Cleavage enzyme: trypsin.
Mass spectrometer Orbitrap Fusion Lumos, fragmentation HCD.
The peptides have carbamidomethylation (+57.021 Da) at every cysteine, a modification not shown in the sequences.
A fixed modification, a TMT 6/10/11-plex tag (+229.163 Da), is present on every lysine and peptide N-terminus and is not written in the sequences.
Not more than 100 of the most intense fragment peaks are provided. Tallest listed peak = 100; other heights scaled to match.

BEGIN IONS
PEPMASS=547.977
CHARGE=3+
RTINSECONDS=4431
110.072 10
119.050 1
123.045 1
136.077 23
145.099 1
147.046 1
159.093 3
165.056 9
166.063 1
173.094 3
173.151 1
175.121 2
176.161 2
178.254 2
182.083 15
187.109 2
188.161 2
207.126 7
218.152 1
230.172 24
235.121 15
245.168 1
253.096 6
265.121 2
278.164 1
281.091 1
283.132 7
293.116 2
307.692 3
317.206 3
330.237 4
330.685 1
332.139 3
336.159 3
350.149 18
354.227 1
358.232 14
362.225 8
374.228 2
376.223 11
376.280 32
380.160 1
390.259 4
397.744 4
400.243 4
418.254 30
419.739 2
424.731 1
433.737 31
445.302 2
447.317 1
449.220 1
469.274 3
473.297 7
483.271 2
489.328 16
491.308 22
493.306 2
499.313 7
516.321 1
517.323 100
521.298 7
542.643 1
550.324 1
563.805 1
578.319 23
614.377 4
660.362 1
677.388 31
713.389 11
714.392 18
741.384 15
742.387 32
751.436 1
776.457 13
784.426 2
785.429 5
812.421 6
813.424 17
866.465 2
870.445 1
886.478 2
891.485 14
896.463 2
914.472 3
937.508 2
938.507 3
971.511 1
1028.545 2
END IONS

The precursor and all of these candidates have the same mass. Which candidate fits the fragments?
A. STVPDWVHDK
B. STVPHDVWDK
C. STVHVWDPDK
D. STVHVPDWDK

B, namely STVPHDVWDK.

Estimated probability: 0.99
Annotation: 110.072: Imm-H, 159.093: Imm-W, 207.126: PH-CO internal, 230.172: intact tag, 235.121: PH internal, 253.096: HD internal, 317.206: b1+, 330.685: y3-NH3++, 350.149: PHD internal, 376.223: b5++, 376.280: y1+, 390.259: a2+, 400.243: b2-H2O+, 418.254: b2+, 424.731: b6-H2O++, 433.737: b6++, 449.220: VPHD internal, 473.297: y2-H2O+, 483.271: b7++, 489.328: a3+, 491.308: y2+, 499.313: b3-H2O+, 517.323: b3+, 614.377: b4+, 660.362: y3-NH3+, 677.388: y3+, 751.436: b5+, 776.457: y4+, 866.465: b6+, 891.485: y5+, 1028.545: y6+